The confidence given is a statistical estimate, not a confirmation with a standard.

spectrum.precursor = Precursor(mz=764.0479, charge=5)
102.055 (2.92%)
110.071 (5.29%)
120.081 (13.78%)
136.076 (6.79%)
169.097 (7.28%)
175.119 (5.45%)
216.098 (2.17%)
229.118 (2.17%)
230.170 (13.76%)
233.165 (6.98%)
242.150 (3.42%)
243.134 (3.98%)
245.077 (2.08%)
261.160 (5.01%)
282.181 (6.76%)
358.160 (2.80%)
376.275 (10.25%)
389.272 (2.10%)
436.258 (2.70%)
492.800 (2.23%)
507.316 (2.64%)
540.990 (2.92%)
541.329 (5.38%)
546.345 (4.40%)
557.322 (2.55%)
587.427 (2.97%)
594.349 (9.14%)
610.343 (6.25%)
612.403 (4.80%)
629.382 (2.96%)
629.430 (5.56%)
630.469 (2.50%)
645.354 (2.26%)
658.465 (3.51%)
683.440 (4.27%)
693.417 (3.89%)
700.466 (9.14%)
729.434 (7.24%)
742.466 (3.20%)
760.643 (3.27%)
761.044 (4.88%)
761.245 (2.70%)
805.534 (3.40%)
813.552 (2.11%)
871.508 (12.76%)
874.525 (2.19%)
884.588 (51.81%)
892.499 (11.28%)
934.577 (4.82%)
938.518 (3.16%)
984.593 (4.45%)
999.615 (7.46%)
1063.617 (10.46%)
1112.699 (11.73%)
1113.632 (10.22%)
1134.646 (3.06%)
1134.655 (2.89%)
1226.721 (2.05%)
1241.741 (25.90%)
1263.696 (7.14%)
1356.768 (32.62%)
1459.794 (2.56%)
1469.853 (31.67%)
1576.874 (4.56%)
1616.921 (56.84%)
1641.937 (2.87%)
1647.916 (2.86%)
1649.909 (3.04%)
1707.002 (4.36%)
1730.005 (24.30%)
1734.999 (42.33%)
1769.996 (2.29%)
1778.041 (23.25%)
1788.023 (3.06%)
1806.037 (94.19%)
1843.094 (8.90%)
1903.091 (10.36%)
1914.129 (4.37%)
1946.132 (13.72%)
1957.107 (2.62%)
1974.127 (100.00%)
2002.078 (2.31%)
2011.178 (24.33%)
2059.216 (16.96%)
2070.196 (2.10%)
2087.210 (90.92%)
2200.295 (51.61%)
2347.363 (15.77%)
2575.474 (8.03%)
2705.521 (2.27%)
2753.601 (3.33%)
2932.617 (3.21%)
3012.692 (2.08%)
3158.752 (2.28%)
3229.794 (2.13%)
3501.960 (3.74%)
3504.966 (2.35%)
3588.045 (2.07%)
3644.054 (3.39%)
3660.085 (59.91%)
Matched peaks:
- 175.119: y(1) +R
- 629.430: y(3) +PK[TMT6plex]
- 700.466: y(4) +A
- 813.552: y(5) +I
- 884.588: y(6) +A
- 999.615: y(7) +D
- 1112.699: y(8) +L
- 1241.741: y(9) +E
- 1356.768: y(10) +D
- 1469.853: y(11) +I
- 1616.921: y(12) +F
- 1730.005: y(13) +I
- 1843.094: y(14) +I
- 1914.129: y(15) +A
- 2011.178: y(16) +P
- 2753.601: y(21)
- 3158.752: y(24) +FEE
- 3229.794: y(25) +A
- 587.427: b(1) +[TMT6plex]-K[TMT6plex]
- 658.465: b(2) +A
- 805.534: b(3) +F
- 934.577: b(4) +E
- 1063.617: b(5) +E
- 1134.655: b(6) +A
- 1263.696: b(7) +E
- 540.990: b(8)+++ +K[TMT6plex]
- 1734.999: b(9) +N
- 1806.037: b(10) +A
- 1903.091: b(11) +P
- 1974.127: b(12) +A
- 2087.210: b(13) +I
- 2200.295: b(14) +I
- 2347.363: b(15) +F
- 2575.474: b(17) +ID
- 2932.617: b(20) +ELD
- 612.403: y(3)-NH3
- 683.440: y(4)-NH3
- 1788.023: b(10)-H2O
- 1957.107: b(12)-NH3
- 2070.196: b(13)-NH3
- 630.469: a(2)
- 1707.002: a(9)
- 1778.041: a(10)
- 1946.132: a(12)
- 2059.216: a(13)
- 760.643: parent-NH3^5
- 169.097: internal AP
- 229.118: internal ID
- 233.165: internal IF-CO
- 243.134: internal EL
- 245.077: internal DE
- 261.160: internal IF
- 282.181: internal PAI
- 358.160: internal IDE
- 102.055: imm E
- 120.081: imm F
- 230.170: cleaved tag
- 541.329: b(8)+++ 13C
Best match: [TMT6plex]-K[TMT6plex]AFEEAEK[TMT6plex]NAPAIIFIDELDAIAPK[TMT6plex]R (very high)
Molecular formula: C164[13C]16H291N37[15N]4O48
Calculated mass: 3815.2008 Da
Precursor error: +0.6 ppm
Share of listed intensity explained: 80%
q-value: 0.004
Protein: Transitional endoplasmic reticulum ATPase (VCP, P55072)
Taxon: Homo sapiens
Neutral mass: 3815.203 Da
Order not fixed by the main ion series: P24-K25

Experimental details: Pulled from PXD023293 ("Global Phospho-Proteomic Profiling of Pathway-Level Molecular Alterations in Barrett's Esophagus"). The sample comes from Homo sapiens. Sample conditions: material: esophageal biopsy; multiplexed: Barrett's esophagus, paired adjacent normal and non-Barrett's control biopsies. Protein digestion was performed with trypsin. The spectra were recorded on Q Exactive HF-X. The software merged each recognised isotope cluster into one peak at charge 1.